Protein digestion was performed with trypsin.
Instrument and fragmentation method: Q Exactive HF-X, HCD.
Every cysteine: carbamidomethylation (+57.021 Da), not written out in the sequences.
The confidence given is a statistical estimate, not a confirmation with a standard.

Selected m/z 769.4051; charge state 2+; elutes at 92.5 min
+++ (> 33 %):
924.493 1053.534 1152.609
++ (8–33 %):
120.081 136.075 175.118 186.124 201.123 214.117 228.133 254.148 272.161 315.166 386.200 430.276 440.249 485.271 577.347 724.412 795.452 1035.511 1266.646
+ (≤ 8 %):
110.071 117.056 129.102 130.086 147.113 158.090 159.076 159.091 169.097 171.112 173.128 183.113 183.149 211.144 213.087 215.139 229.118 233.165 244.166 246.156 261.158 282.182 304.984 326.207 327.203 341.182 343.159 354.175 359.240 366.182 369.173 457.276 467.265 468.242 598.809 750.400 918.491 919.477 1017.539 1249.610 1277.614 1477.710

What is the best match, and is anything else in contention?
{"ASINVEEAFFALAR": "almost certain"}

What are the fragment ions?
| m/z | ion |
|---|---|
| 120.08 | Imm-F |
| 158.09 | y1-NH3 |
| 159.08 | b2 |
| 173.13 | int(SI-CO) |
| 175.12 | y1 |
| 183.11 | int(SI-H2O) |
| 186.12 | int(NV-CO) |
| 201.12 | int(SI) |
| 214.12 | int(NV) |
| 228.13 | int(IN) |
| 229.12 | int(VE) |
| 244.17 | a3 |
| 246.16 | y2 |
| 254.15 | b3-H2O |
| 272.16 | b3 |
| 315.17 | int(SIN) |
| 327.20 | int(INV) |
| 343.16 | int(NVE) |
| 359.24 | y3 |
| 366.18 | int(AFF) |
| 369.17 | b4-NH3 |
| 386.20 | b4 |
| 430.28 | y4 |
| 457.28 | a5 |
| 467.27 | b5-H2O |
| 468.24 | b5-NH3 |
| 485.27 | b5 |
| 577.35 | y5 |
| 724.41 | y6 |
| 795.45 | y7 |
| 924.49 | y8 |
| 1053.53 | y9 |
| 1152.61 | y10 |
| 1249.61 | y11-NH3 |
| 1266.65 | y11 |

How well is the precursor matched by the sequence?
Theoretical m/z = 769.4041, thus error = +1.3 ppm.